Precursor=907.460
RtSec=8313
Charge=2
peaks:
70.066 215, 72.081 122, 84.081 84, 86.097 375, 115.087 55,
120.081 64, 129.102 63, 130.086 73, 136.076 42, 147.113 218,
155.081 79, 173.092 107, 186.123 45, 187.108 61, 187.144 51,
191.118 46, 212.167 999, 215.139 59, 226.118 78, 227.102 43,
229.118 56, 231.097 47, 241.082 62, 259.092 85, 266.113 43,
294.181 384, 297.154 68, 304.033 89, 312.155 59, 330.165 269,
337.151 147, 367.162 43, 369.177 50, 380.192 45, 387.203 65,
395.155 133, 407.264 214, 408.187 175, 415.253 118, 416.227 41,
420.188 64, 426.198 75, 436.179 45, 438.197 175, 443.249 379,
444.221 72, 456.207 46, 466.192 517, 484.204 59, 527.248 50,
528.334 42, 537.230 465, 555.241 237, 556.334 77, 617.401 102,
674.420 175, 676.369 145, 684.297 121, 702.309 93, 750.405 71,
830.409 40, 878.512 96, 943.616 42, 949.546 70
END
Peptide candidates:
#1 EEGPAAFYAGFGPILFK, very strong
Molecular formula: C89H124N18O23
Backbone bonds with an ion: 11 of 16
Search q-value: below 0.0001
From protein: Solute carrier family 25 (Mitochondrial phosphate transporter), member 3 (CNAG_06377, J9W358)
Measured neutral mass: 1812.905 Da
Matched peaks: 70.066 -> imm P, 84.081 -> imm K-NH3, 86.097 -> imm L/I, 120.081 -> imm F, 129.102 -> y1-H2O, 130.086 -> y1-NH3, 136.076 -> imm Y, 147.113 -> y1, 155.081 -> internal GP, 226.118 -> internal GPA, 231.097 -> a2, 241.082 -> b2-H2O, 259.092 -> b2, 294.181 -> y2, 297.154 -> internal GPAA, 387.203 -> internal PAAF, 395.155 -> b4-H2O, 407.264 -> y3, 456.207 -> a5, 466.192 -> b5-H2O, 484.204 -> b5, 527.248 -> a6, 537.230 -> b6-H2O, 555.241 -> b6, 617.401 -> y5, 674.420 -> y6, 684.297 -> b7-H2O, 702.309 -> b7, 878.512 -> y8, 949.546 -> y9

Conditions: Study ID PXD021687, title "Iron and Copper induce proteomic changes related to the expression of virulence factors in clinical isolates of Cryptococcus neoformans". Organism: Cryptococcus neoformans VNI. The sample: strain: clinical isolate 2807 (VNI); material: cytoplasmic protein extract of yeast cells; medium: minimal medium. Protein cleavage by trypsin. Measured on Q Exactive HF.